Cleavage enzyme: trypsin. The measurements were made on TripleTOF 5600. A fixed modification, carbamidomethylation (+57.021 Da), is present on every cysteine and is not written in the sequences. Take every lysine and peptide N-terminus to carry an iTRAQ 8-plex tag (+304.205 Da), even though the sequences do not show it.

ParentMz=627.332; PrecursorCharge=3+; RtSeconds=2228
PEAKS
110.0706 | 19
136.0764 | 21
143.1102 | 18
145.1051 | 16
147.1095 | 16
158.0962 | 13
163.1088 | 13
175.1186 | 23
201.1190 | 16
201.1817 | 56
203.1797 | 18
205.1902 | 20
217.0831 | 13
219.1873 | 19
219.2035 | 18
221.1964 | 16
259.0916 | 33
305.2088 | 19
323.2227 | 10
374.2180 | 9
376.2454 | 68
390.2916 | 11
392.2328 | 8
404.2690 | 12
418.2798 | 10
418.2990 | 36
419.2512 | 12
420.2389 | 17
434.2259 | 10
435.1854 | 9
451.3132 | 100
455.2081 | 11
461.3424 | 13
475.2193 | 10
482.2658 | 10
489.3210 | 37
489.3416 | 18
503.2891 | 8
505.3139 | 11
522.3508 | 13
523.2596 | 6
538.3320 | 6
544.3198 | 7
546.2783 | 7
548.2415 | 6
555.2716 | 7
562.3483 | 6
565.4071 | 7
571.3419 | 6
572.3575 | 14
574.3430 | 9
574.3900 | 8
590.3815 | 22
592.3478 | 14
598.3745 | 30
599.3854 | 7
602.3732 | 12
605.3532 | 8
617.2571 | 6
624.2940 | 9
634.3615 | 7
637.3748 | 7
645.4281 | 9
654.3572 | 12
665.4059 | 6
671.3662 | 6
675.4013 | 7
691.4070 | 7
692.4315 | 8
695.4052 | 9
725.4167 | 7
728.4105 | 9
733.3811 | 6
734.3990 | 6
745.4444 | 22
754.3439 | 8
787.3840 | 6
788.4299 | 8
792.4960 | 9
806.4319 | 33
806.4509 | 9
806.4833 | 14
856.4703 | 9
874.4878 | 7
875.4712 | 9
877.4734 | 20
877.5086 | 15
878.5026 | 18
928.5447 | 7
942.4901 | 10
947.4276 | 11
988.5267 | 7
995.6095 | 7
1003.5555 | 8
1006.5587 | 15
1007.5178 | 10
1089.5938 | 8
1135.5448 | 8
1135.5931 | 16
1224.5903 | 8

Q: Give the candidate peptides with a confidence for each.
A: ALTTDAEEFFK
Match probability: 99%
Also possible: none

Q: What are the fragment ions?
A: 305.2088 cleaved tag; 376.2454 b1; 451.3132 y1; 461.3424 a2; 489.3416 b2; 572.3575 b3-H2O; 590.3815 b3; 598.3745 y2; 599.3854 y2 M+1; 691.4070 b4; 728.4105 y3-NH3; 745.4444 y3; 788.4299 b5-H2O; 806.4509 b5; 856.4703 y4-H2O; 874.4878 y4; 877.5086 b6; 988.5267 b7-H2O; 1003.5555 y5; 1006.5587 b7; 1135.5931 b8

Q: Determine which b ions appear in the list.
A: b1, b2, b3, b4, b5, b6, b7 and b8.

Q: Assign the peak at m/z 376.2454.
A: m/z 376.2454 = b1; the first residue (A), charge 1+.

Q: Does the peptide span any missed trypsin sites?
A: No missed cleavages.